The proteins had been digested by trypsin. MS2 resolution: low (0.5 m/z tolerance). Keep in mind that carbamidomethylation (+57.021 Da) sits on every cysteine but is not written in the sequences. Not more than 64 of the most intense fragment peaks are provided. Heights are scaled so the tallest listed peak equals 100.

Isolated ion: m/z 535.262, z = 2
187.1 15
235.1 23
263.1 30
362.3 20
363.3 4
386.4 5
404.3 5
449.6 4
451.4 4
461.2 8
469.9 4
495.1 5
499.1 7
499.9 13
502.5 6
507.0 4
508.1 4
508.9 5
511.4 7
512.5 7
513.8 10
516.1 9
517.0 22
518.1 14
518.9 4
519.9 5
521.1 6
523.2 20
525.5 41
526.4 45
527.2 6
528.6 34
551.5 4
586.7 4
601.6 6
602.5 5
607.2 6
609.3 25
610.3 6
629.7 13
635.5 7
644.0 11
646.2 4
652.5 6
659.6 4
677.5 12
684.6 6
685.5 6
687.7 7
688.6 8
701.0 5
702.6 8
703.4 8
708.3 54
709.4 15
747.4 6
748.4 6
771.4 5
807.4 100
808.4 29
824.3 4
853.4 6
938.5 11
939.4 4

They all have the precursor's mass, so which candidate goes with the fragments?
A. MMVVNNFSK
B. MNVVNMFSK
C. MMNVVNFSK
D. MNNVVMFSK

Best fit: A

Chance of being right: 99%
Labelled peaks: a2 235.1; b2 263.1; b3 362.3; y7^2 404.3; b4 461.2; parent-H2O^2 526.4; y5 609.3; y5+i 610.3; y6 708.3; y6+i 709.4; y7 807.4; y7+i 808.4; y8 938.5; y8+i 939.4